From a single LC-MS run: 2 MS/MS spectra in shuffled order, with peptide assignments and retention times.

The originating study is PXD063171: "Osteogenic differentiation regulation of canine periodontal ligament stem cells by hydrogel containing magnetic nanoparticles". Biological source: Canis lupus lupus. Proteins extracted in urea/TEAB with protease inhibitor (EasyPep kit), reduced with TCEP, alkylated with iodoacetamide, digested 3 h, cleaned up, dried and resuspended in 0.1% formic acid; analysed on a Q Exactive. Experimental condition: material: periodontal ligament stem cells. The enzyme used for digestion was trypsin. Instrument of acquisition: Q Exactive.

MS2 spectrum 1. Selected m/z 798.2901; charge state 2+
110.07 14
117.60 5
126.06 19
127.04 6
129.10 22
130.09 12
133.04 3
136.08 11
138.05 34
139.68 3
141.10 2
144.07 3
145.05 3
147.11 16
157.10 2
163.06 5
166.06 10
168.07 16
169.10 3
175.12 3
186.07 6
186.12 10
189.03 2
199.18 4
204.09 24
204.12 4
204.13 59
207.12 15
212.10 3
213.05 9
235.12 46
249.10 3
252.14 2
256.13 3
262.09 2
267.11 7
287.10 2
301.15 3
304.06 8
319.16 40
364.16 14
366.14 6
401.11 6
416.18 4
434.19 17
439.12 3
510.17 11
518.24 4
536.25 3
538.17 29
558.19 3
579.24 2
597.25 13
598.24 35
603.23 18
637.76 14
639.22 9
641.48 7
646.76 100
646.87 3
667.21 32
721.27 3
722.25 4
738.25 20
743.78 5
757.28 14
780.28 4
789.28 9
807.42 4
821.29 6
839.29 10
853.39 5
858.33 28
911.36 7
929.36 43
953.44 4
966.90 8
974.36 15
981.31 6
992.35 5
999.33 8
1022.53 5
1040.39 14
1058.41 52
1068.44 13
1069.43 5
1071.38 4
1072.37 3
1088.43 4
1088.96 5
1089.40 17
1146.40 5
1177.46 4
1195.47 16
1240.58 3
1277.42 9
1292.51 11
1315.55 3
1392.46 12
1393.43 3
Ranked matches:
  (+27.99)-C(+57.02)DPHEATC(+57.02)YDDGK (confidence 90%)
Explained peaks: H immonium at 110.07, y1-H2O at 129.10, y1-NH3 at 130.09, C(cam) immonium at 133.04, Y immonium at 136.08, y1 at 147.11, y2-H2O at 186.12, b1 at 189.03, y2 at 204.13, internal-PH-CO at 207.12, internal-PH at 235.12, internal-HE-H2O at 249.10, internal-TC(+57.02) at 262.09, internal-HE at 267.11, y3-H2O at 301.15, b2 at 304.06, y3 at 319.16, internal-PHE at 364.16, b3 at 401.11, y4-H2O at 416.18, y4 at 434.19, a4 at 510.17, b4 at 538.17, y5-H2O at 579.24, y5 at 597.25, y10²⁺ at 598.24, y11-H2O²⁺ at 637.76, b10²⁺ at 639.22, y11²⁺ at 646.76, b5 at 667.21, b6 at 738.25, y6 at 757.28, prec-H2O²⁺ at 789.28, b7-H2O at 821.29, b7 at 839.29, y7 at 858.33, y8-H2O at 911.36, y8 at 929.36, b8-H2O at 981.31, b8 at 999.33, y9-H2O at 1040.39, y9 at 1058.41, y10-H2O at 1177.46, y10 at 1195.47, b10 at 1277.42, y11 at 1292.51, b11 at 1392.46
RT (min): 10.2

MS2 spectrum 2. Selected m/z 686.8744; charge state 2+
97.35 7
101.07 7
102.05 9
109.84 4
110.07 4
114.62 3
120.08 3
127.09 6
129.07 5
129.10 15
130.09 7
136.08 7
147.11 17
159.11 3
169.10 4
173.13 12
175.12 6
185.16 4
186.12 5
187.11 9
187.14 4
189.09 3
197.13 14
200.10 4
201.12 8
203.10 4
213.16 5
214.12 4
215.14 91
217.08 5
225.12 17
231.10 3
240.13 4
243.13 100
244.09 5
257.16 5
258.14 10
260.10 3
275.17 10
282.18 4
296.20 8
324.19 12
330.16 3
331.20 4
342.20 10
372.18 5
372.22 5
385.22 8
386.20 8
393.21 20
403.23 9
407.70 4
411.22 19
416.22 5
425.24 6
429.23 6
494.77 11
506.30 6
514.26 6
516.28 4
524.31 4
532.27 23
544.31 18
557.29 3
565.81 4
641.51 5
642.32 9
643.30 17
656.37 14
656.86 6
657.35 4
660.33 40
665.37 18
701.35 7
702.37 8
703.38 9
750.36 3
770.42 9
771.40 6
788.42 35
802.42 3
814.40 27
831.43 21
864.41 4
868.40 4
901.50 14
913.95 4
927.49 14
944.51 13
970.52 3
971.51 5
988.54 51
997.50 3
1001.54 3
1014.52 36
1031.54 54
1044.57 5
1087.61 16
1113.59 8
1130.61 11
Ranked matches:
  ELVSLK(+43.01)QEQQK (confidence 90%)
Explained peaks: Q immonium at 101.07, a1 at 102.05, y1-H2O at 129.10, y1-NH3 at 130.09, y1 at 147.11, internal-VS-CO at 159.11, internal-VS-H2O at 169.10, internal-SL-CO at 173.13, internal-LV-CO at 185.16, internal-VS at 187.11, internal-SL at 201.12, internal-LV at 213.16, a2 at 215.14, b2-H2O at 225.12, b2 at 243.13, y2-H2O at 257.16, y2-NH3 at 258.14, y2 at 275.17, b3-H2O at 324.19, b3 at 342.20, internal-SLK(+43.01) at 372.22, y3-H2O at 385.22, y3-NH3 at 386.20, y3 at 403.23, y6-NH3²⁺ at 407.70, b4-H2O at 411.22, y6²⁺ at 416.22, b4 at 429.23, y4-H2O at 514.26, y8²⁺ at 516.28, b5-H2O at 524.31, y4 at 532.27, y9²⁺ at 565.81, y5-H2O at 642.32, y5-NH3 at 643.30, y5 at 660.33, y6-NH3 at 814.40, y6 at 831.43, y7-NH3 at 927.49, y7 at 944.51, b8 at 970.52, y8-NH3 at 1014.52, y8 at 1031.54, y9-NH3 at 1113.59, y9 at 1130.61
RT (min): 14.1